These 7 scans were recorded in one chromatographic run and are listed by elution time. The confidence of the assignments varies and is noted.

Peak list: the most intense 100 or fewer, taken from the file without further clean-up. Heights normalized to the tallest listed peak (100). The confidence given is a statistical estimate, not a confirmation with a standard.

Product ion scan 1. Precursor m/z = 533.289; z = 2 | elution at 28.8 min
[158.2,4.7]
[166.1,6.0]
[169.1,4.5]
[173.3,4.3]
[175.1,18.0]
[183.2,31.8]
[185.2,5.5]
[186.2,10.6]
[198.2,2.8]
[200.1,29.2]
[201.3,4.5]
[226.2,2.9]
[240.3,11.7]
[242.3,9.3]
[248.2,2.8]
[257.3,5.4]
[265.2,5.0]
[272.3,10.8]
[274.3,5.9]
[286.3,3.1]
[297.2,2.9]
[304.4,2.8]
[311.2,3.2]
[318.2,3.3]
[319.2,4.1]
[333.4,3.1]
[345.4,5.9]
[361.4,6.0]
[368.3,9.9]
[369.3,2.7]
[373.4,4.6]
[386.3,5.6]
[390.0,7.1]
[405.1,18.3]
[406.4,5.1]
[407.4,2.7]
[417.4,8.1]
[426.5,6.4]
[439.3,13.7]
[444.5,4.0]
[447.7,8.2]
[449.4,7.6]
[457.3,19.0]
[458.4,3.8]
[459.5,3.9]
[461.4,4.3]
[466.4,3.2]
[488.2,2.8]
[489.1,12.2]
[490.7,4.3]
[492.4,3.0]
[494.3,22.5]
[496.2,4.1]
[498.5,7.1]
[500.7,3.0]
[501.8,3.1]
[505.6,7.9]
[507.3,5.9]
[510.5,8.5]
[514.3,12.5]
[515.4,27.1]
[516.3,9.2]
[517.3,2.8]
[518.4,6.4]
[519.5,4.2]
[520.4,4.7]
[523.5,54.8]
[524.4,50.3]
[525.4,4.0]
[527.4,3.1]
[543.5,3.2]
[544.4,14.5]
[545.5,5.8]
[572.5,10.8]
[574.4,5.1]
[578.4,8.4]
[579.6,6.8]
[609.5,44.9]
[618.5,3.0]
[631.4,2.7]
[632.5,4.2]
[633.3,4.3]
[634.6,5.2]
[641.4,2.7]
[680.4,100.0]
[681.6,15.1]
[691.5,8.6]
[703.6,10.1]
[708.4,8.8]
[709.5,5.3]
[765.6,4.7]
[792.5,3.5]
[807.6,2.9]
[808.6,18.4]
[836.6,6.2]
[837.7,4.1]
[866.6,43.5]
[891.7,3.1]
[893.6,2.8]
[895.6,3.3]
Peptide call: not identified

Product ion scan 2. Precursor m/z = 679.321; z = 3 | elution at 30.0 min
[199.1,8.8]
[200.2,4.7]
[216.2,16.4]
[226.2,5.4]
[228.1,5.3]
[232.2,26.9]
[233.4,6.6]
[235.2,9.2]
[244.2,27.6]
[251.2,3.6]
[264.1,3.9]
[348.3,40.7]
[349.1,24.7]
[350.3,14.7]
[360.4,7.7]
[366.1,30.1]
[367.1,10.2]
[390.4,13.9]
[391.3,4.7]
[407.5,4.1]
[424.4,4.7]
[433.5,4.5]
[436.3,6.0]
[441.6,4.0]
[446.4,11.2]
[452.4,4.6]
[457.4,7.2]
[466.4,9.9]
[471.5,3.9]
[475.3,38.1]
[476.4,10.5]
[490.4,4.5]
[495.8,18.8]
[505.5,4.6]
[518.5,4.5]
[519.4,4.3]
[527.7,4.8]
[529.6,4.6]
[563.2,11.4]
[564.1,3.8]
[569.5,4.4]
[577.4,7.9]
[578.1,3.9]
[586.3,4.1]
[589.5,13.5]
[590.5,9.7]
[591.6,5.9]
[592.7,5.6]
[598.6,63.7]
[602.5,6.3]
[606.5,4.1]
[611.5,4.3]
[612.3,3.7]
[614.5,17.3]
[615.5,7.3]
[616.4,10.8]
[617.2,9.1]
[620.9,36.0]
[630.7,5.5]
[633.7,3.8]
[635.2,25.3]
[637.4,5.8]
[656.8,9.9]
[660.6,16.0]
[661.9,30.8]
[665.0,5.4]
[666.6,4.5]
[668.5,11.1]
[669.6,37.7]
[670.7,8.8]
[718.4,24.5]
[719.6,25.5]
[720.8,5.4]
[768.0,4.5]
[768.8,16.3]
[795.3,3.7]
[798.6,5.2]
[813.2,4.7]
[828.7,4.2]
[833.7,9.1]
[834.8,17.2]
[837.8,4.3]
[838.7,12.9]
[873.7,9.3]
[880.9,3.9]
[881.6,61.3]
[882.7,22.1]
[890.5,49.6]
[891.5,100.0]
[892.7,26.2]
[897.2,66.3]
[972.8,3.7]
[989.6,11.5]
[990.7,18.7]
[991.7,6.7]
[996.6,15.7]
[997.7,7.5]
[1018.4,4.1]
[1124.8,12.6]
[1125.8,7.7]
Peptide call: TYYVAAVEVEWDYSPSR picked at isotope +1
Confidence in the match: 85%
Alternative assignments: none in contention
Fragment ions: 598.6 is b5; 669.6 is b6; 719.6 is y12++; 996.6 is b9; 446.4 is y4; 656.8 is b11++; 670.7 is b6 M+1; 997.7 is b9 M+1

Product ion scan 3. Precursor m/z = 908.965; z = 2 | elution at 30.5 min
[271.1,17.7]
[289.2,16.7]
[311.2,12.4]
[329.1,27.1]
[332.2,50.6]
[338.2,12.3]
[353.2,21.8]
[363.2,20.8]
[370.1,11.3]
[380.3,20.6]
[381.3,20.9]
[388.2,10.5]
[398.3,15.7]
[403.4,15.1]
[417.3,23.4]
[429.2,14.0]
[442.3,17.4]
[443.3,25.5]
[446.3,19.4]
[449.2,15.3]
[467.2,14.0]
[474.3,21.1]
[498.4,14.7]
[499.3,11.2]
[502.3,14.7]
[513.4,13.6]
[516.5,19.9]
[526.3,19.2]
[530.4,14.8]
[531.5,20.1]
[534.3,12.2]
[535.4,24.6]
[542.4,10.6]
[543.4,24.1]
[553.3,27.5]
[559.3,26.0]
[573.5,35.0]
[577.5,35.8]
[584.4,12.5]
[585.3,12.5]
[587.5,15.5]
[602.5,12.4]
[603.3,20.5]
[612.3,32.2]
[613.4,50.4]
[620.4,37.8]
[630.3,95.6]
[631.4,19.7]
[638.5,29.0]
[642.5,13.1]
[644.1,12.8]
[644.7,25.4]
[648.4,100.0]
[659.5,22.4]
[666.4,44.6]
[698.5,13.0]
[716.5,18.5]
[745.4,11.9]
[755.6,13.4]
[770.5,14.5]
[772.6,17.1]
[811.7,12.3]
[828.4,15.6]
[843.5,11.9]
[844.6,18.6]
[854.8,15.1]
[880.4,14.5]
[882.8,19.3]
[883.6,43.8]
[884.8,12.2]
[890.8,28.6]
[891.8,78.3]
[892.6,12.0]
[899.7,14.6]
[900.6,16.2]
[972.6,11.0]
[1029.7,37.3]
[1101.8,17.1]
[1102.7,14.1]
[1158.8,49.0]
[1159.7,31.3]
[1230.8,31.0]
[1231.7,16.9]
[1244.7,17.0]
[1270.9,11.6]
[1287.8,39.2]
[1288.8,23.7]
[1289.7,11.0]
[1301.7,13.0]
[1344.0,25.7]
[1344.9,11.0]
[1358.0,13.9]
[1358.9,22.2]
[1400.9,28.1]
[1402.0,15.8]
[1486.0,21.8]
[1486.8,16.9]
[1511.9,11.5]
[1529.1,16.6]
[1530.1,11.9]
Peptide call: C[Carbamidomethyl]KQLEEEQQALQK[Carbamidomethyl]K
Confidence in the match: 40%
Alternative assignments: C[Carbamidomethyl]KQLEE[Carbamidomethyl]EQQALQKK (15%); C[Carbamidomethyl]KQLEEE[Carbamidomethyl]QQALQKK (10%)
Fragment ions, taking the likeliest candidate: 332.2 is y2; 1158.8 is y9; 1287.8 is y10; 1029.7 is y8; 573.5 is y4; 1159.7 is y9 M+1; 1400.9 is y11; 1288.8 is y10 M+1; 417.3 is b3; 659.5 is b5; 1486.0 is b12; 772.6 is y6; 1244.7 is b10; 1486.8 is b12 M+1; 289.2 is b2; 1529.1 is y12; 1402.0 is y11 M+1; 530.4 is b4; 502.3 is a4; 770.5 is b6-H2O; 513.4 is b4-NH3; 755.6 is y6-NH3; 642.5 is b5-NH3; 1530.1 is y12 M+1; 1511.9 is y12-NH3

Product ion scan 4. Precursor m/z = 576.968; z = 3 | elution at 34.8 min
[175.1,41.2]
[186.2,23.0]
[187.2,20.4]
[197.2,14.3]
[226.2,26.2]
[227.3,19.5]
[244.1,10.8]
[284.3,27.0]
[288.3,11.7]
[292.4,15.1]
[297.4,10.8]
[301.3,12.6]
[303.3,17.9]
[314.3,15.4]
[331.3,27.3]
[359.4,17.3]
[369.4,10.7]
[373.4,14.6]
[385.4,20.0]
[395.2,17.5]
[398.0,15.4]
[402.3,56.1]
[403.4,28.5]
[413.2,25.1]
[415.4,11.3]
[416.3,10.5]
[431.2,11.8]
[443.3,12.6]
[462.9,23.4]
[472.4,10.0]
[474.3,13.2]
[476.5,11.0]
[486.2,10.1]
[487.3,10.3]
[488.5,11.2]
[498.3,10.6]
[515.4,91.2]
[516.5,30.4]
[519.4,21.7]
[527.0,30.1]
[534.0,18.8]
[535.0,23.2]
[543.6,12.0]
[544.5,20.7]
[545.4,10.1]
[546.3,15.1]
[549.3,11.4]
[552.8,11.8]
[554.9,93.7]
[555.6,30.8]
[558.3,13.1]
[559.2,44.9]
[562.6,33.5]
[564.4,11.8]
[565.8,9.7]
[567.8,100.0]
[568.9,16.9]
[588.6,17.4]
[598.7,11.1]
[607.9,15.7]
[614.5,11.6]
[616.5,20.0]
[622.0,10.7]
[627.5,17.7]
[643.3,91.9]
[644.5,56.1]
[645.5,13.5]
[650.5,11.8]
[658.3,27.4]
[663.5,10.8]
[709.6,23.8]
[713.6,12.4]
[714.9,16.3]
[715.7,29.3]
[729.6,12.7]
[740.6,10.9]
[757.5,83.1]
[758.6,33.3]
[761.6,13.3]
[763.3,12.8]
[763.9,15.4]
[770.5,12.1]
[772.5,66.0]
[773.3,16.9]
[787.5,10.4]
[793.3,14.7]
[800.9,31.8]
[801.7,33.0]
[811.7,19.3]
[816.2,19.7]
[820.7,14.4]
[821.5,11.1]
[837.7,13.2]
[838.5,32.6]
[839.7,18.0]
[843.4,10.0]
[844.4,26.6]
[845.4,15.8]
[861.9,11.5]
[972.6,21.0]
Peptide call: [Carbamidomethyl]-KDGEEIDKNQINIR
Confidence in the match: 40%
Alternative assignments: K[Carbamidomethyl]DGEEIDKNQINIR (25%)
Fragment ions, taking the likeliest candidate: 643.3 is y5; 515.4 is y4; 757.5 is y6; 772.5 is y13++; 402.3 is y3; 175.1 is y1; 758.6 is y6 M+1; 516.5 is y4 M+1; 844.4 is b7; 186.2 is b1; 972.6 is b8; 714.9 is y12++; 845.4 is b7 M+1; 607.9 is b10++; 301.3 is b2; 443.3 is y7++ or b11+++; 288.3 is y2; 622.0 is y10++; 487.3 is b4

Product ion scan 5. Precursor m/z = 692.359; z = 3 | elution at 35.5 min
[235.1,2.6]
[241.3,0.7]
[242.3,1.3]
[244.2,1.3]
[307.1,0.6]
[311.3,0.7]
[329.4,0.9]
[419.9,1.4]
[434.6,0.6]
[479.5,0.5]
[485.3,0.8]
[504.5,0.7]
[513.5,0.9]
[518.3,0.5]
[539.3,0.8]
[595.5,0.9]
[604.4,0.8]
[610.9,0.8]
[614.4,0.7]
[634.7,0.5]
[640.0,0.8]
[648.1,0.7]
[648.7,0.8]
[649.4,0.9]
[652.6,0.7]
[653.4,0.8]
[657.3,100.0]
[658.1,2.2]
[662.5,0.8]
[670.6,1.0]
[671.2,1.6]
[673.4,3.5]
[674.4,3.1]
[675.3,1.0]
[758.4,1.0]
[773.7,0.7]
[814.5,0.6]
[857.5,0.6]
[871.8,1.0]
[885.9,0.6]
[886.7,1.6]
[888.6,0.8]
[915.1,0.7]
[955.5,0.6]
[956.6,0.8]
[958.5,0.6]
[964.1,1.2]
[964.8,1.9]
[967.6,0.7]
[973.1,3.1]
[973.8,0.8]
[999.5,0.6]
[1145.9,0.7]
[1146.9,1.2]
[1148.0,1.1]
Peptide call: unidentified

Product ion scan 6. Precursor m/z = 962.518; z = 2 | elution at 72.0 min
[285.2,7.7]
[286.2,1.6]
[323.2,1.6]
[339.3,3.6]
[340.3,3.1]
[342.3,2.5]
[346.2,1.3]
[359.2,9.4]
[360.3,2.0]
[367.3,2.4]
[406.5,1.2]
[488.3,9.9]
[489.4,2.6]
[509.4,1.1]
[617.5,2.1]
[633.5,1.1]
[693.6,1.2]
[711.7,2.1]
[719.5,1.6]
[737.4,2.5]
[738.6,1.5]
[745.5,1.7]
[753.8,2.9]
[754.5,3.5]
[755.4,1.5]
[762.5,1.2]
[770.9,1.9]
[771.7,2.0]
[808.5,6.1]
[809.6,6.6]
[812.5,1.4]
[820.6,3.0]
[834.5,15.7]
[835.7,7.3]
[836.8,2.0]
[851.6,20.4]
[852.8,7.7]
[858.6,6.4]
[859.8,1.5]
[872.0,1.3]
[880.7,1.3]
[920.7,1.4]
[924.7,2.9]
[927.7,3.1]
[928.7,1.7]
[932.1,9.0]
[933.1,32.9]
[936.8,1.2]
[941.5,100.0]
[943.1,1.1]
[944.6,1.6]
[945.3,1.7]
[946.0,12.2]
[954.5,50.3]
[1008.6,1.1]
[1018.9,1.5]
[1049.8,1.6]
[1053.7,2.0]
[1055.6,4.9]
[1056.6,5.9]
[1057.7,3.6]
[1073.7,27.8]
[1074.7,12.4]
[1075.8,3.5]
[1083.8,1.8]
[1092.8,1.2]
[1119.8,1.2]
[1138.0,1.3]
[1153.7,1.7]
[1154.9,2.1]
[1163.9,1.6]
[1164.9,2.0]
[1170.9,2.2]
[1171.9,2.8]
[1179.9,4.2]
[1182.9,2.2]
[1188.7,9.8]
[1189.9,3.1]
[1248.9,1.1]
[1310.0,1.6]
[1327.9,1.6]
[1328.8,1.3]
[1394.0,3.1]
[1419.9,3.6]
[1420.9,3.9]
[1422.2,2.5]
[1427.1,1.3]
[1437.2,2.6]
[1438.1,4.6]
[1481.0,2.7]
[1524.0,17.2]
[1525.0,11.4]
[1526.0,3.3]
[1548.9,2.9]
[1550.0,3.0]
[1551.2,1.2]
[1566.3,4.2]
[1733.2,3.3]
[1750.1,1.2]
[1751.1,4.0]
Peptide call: [Carbamyl]-QLVPVRDQSLQEELAR
Confidence in the match: 80%
Alternative assignments: none in contention
Fragment ions: 1073.7 is y9; 851.6 is b7; 1524.0 is y13-NH3; 834.5 is b7-NH3; 1074.7 is y9 M+1; 1525.0 is y13-NH3 M+1; 488.3 is y4; 1188.7 is y10; 359.2 is y3; 285.2 is b2; 835.7 is b7-NH3 M+1; 858.6 is y7; 1056.6 is y9-NH3; 1055.6 is y9-H2O; 1420.9 is b12-NH3 M+1; 1419.9 is b12-NH3; 1057.7 is y9-NH3 M+1; 1189.9 is y10 M+1; 927.7 is y8-H2O; 1550.0 is b13-NH3 M+1; 820.6 is y14++; 1548.9 is b13-NH3; 489.4 is y4 M+1; 342.3 is y3-NH3; 367.3 is b3-NH3; 617.5 is y5; 360.3 is y3 M+1; 928.7 is y8-H2O M+1; 745.5 is y6; 859.8 is y7 M+1

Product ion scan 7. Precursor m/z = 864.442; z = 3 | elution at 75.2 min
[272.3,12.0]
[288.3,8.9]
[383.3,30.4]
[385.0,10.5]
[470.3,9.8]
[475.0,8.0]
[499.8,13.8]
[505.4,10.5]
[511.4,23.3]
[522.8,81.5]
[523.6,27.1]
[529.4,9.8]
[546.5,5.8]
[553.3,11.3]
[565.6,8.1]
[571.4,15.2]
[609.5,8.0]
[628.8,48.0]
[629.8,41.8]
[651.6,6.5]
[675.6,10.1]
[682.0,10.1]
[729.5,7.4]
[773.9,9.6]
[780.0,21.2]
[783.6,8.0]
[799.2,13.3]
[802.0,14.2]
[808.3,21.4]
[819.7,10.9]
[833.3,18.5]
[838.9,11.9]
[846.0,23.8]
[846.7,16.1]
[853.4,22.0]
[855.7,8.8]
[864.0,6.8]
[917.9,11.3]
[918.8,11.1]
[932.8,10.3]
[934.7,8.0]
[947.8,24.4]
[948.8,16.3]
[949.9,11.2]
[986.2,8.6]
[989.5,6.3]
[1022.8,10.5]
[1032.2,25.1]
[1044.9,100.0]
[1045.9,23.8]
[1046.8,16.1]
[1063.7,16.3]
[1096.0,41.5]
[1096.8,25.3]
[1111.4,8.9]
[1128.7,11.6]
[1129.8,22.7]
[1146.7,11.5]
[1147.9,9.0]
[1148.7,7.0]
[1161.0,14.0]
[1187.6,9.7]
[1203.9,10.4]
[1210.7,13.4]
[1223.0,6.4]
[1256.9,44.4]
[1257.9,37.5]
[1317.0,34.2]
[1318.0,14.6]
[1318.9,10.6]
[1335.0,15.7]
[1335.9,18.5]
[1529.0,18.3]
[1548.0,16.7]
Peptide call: GLTEQQTQFTSLPDPPEVEFAKK picked at isotope +1
Confidence in the match: 75%
Alternative assignments: none in contention
Fragment ions: 1044.9 is y9; 522.8 is y9++; 628.8 is y11++; 1256.9 is y11; 1096.0 is y19++; 1257.9 is y11 M+1; 383.3 is b4-H2O; 947.8 is y8; 1045.9 is y9 M+1; 511.4 is b5-H2O; 853.4 is y15++; 948.8 is y8 M+1; 1335.0 is b12; 1210.7 is y21++; 272.3 is b3; 529.4 is b5; 1223.0 is b22++

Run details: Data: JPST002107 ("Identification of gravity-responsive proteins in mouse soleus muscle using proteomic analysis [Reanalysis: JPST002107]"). The sample is from Mus musculus. Proteins were subjected to digestion with trypsin. Data were collected with CID fragmentation on LTQ Orbitrap Elite. Fragment tolerance: 0.5 m/z.